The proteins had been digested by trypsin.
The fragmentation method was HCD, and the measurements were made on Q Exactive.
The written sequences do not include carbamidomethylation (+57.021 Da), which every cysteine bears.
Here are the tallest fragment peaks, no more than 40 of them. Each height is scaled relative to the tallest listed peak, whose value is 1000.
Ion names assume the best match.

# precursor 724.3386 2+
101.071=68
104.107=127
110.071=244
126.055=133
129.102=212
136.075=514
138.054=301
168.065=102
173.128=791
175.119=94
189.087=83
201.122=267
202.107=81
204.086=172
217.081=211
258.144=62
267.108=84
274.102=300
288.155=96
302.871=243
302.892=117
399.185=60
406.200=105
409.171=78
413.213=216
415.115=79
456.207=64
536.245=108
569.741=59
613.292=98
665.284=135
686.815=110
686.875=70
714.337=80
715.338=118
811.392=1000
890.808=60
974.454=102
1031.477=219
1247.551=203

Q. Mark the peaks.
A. y_3 +HEK 413.213, y_5 +AQ[+0.9840] 613.292, y_6 +T 714.337, y_7 +P 811.392, y_7²⁺ 406.200, y_8 +Y 974.454, y_9 +G 1031.477, y_11 +SE 1247.551, b_2 +SL 201.122, b_3 +S 288.155, y_1-H2O 129.102, y_2-H2O 258.144, b_4-H2O 399.185, b_5-H2O 456.207, a_2 173.128, p-H2O²⁺ 715.338, internal SE-CO 189.087, internal SE 217.081, internal Q[+0.9840]H 267.108, internal SEG 274.102, internal PTAQ[+0.9840]H 536.245, internal PTAQ[+0.9840]HE 665.284, immonium H 110.071, immonium Y 136.075

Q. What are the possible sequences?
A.
  SLSEGYPTAQ[+0.9840]HEK (98%)

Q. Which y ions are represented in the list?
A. y3, y5, y6, y7, y8, y9 and y11.

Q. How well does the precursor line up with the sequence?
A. Theoretical m/z 724.3386; mass error 0.0 ppm.